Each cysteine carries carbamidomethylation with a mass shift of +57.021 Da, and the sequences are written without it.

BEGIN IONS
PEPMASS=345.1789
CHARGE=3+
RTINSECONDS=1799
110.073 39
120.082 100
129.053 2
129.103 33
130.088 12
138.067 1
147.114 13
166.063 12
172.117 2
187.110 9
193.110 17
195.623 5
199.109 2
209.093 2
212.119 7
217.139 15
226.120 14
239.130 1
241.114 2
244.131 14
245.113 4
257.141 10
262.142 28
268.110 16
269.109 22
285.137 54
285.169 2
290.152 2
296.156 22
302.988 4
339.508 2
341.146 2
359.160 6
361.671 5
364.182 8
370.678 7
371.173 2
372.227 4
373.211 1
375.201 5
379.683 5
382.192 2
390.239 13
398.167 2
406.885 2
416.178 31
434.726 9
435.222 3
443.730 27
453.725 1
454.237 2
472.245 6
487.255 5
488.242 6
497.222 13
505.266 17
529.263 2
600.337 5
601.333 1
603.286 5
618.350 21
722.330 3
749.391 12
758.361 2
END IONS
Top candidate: FHMLDKDK
Certainty: firm, 99%
Mods: none
Formula: C46H72N12O13S
Error: +8.3 ppm
Protein: Parvalbumin alpha (PVALB, P20472)
Organism: Homo sapiens
Measured neutral mass: 1032.515 Da
Order taken from the database: none
Peaks accounted for:
- 110.07: immonium H
- 120.08: immonium F
- 129.10: y(1)-H2O
- 130.09: y(1)-NH3
- 147.11: y(1)
- 187.11: y(3)-NH3(2+)
- 195.62: y(3)(2+)
- 241.11: internal HM-CO
- 244.13: y(2)-H2O
- 245.11: y(2)-NH3
- 257.14: a(2)
- 262.14: y(2)
- 269.11: internal HM
- 285.14: b(2)
- 296.16: y(7)(3+)
- 359.16: internal DKD
- 372.23: y(3)-H2O
- 373.21: y(3)-NH3
- 375.20: y(6)(2+)
- 382.19: internal HML
- 390.24: y(3)
- 398.17: b(3)-H2O
- 416.18: b(3)
- 434.73: y(7)-H2O(2+)
- 443.73: y(7)(2+)
- 472.25: internal LDKD
- 487.26: y(4)-H2O
- 488.24: y(4)-NH3
- 497.22: internal HMLD
- 505.27: y(4)
- 529.26: b(4)
- 600.34: y(5)-H2O
- 618.35: y(5)
- 749.39: y(6)

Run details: Biological source: Homo sapiens. The fragmentation method was HCD.